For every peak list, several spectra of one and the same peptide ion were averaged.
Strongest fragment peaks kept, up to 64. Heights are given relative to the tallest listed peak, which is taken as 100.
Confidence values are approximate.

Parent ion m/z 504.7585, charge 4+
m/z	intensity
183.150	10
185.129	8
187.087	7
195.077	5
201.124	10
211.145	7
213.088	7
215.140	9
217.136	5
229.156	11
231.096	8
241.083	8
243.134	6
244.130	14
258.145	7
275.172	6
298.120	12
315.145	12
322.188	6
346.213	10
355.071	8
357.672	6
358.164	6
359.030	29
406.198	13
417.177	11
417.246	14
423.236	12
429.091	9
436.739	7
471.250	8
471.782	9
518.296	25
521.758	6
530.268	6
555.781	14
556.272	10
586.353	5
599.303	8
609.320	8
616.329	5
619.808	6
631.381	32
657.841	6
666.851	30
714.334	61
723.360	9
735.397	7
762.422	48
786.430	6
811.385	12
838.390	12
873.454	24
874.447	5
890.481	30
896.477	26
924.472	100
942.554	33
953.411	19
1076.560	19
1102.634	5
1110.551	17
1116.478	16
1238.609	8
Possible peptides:
- RWQQDPLWQM(+15.99)LTAAQK (0.65)
- RWQQDPLW(+15.99)QMLTAAQK (0.35)
The doubt is over which residue is modified.
Protein match: Fe(3+) dicitrate-binding periplasmic protein FecB (fecB, P15028)
Taxon: Escherichia coli
Peak assignments, assuming the first: 924.472 [b7] | 714.334 [b5] | 631.381 [y6] | 896.477 [a7] | 518.296 [y5] | 1110.551 [b8] | 244.130 [internal-TAA] | 555.781 [b8++] | 417.246 [y4] | 406.198 [b6++] | 811.385 [b6] | 346.213 [y3] | 1238.609 [b9] | 471.250 [b3] | 599.303 [b4] | 258.145 [y2-NH3] | 357.672 [b5++] | 619.808 [b9++] | 275.172 [y2]

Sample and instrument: This sample is of Escherichia coli origin. Fragmentation: HCD.